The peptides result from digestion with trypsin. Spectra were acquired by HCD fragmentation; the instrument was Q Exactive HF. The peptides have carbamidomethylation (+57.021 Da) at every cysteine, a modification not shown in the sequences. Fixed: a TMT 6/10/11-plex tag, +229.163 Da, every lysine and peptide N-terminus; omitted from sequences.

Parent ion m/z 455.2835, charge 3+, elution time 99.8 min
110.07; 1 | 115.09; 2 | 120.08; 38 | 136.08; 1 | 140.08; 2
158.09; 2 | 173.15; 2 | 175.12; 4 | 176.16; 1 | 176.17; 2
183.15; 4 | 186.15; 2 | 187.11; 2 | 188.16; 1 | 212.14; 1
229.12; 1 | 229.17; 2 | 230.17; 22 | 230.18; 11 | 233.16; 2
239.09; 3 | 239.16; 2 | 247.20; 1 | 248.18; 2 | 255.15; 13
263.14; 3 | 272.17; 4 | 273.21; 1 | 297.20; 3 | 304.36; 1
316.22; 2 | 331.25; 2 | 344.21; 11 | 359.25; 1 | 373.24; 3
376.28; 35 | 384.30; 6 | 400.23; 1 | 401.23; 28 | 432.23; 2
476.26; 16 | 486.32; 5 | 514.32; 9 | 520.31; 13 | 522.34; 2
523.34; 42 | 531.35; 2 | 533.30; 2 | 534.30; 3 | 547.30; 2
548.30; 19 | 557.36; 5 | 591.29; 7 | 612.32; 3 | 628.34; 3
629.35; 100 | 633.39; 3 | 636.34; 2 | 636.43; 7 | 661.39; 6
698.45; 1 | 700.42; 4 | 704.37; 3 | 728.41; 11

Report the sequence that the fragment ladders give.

A precursor at m/z 455.2835 with charge 3+ means a neutral mass of 1362.829 Da.

y series, reading in from the C-terminus, initial value water plus a proton (19.018):
y1 376.28: +357.26 = K(+229.16)
y2 523.34: +147.06 = F
y3 636.43: +113.09 = L/I
Step from the final y ion to the whole peptide (MH+): 727.41 = a gap (residues unknown)

The b ions, taken from the N-terminus, build up from a proton (1.007):
b1 344.21: +343.20 = N with the terminal +229.16
b2 401.23: +57.02 = G
b3 514.32: +113.09 = L/I
b4 629.35: +115.03 = D
b5 728.41: +99.06 = V
The gap from the last b ion to the whole peptide (MH+, less water) is 617.42, which corresponds to a gap (residues unknown)

Peptide: NGLDVLFK | calculated mass: 1362.828 Da. The masses do not tell L from I, so that choice is not read from the ladders.

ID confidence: 99%
Peak labels: b4+ = 629.35 | y2+ = 523.34 | immonium F = 120.08 | y1+ = 376.28 | b2+ = 401.23 | tag ion = 230.17 | b1+ = 344.21 | b5+ = 728.41 | b3+ = 514.32 | y3+ = 636.43 | a3+ = 486.32 | a5+ = 700.42 | a2+ = 373.24 | b4-NH3+ = 612.32 | a1+ = 316.22 | y1-NH3+ = 359.25 | int. LD = 229.12